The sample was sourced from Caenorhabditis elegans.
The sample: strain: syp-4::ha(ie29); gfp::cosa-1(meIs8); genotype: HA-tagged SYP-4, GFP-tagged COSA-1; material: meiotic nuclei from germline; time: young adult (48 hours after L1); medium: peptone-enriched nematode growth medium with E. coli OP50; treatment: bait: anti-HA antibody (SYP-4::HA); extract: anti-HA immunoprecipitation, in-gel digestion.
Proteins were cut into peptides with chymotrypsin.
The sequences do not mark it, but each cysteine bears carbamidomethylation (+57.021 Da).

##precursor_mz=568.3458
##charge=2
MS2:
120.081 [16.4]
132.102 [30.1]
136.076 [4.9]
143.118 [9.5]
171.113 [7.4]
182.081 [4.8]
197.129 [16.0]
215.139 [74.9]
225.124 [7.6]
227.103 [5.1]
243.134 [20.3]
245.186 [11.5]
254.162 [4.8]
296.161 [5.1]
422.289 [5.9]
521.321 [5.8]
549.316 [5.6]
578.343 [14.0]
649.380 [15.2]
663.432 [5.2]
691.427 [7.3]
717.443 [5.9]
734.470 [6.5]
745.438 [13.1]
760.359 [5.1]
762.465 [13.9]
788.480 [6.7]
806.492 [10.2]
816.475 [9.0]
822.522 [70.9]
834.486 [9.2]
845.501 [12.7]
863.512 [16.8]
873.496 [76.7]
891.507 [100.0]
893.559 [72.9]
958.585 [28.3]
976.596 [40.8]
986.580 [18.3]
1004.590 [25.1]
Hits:
1. EIAPRPVAGLL, 99%
Modifications: none
Theoretical neutral mass: 1134.6761 Da
Backbone bonds with an ion: 5 of 10
Source protein: Large ribosomal subunit protein eL13 (rpl-13, P91128)
Residues: 45-55
Observed mass: 1134.677 Da
Peak identities:
  132.102 y1
  245.186 y2
  822.522 y8
  893.559 y9
  243.134 b2
  834.486 b8
  891.507 b9
  1004.590 b10
  225.124 b2-H2O
  296.161 b3-H2O
  549.316 b5-H2O
  745.438 b7-H2O
  816.475 b8-H2O
  873.496 b9-H2O
  986.580 b10-H2O
  215.139 a2
  806.492 a8
  863.512 a9
  976.596 a10
  143.118 int VA-CO
  171.113 int VA
  197.129 int PV
  254.162 int PR
  521.321 int PRPVA
  578.343 int PRPVAG